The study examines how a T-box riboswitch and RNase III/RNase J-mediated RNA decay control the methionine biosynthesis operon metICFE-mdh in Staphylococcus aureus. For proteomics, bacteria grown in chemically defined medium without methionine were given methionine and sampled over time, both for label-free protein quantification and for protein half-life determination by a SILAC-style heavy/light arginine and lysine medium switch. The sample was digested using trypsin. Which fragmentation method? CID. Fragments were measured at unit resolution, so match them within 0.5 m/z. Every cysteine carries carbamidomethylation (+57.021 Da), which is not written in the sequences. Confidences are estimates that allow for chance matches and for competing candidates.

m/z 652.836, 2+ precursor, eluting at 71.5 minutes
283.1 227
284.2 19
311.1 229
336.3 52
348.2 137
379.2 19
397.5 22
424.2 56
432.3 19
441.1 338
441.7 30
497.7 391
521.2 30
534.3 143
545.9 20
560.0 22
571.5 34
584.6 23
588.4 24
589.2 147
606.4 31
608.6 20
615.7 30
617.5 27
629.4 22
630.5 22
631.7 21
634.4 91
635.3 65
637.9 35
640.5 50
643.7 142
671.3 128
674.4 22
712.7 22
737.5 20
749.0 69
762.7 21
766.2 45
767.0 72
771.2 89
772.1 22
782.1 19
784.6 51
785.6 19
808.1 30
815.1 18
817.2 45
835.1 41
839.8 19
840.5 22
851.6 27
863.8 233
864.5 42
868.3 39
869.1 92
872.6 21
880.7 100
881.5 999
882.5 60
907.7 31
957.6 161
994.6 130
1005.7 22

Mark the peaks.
[(348.2, "y2+"), (534.3, "y4+"), (671.3, "y5+"), (336.3, "y5++"), (784.6, "y6+"), (881.5, "y7+"), (441.1, "y7++"), (994.6, "y8+"), (497.7, "y8++"), (311.1, "b2+"), (424.2, "b3+"), (521.2, "b4+"), (634.4, "b5+"), (957.6, "b8+"), (864.5, "y7-NH3+"), (283.1, "a2+"), (606.4, "a5+"), (643.7, "prec-H2O++"), (785.6, "y6+ isotope"), (882.5, "y7+ isotope")]

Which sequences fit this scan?
YFLPIHGEYR(+10.01)
Estimated probability: 99%
Next best: none

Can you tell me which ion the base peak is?
The annotation at m/z 881.5 is y7+, which stands for the last 7 residues (PIHGEYR), charge 1+.

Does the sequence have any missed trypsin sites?
Count: 0.

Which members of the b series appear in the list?
b2, b3, b4, b5 and b8.

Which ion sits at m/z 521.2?
The identity of the m/z 521.2 peak is b4+: the first 4 residues (YFLP), charge 1+.